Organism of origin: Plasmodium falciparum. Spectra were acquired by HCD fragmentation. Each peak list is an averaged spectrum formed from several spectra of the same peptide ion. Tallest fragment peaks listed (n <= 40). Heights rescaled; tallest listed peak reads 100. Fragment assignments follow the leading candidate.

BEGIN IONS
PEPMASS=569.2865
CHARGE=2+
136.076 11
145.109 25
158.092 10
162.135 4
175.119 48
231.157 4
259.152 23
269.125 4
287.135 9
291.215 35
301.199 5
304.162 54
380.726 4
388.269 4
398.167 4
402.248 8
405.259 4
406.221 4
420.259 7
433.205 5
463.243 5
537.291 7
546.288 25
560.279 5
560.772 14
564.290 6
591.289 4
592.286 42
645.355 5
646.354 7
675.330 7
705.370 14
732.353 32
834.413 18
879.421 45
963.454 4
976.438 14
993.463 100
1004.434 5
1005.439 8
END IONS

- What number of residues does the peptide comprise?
  It has 8 residues.

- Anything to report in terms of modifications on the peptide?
  Yes. To report: an iTRAQ 4-plex tag on the N-terminus.

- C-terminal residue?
  Arginine [R].

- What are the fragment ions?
  y(1) (175.119), y(2) (304.162), y(3) (433.205), y(4) (546.288), y(5) (675.330), y(6) (732.353), y(7) (879.421), b(1) (259.152), b(2) (406.221), b(3) (463.243), b(4) (592.286), b(5) (705.370), b(6) (834.413), b(7) (963.454), y(1)-NH3 (158.092), y(2)-NH3 (287.135), a(1) (231.157), a(4) (564.290), prec-H2O++ (560.279), prec-NH3++ (560.772), tag ion (145.109)

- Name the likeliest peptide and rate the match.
  [iTRAQ4plex]-NFGEIEER
How sure: confident, 99%
Runners-up: n/a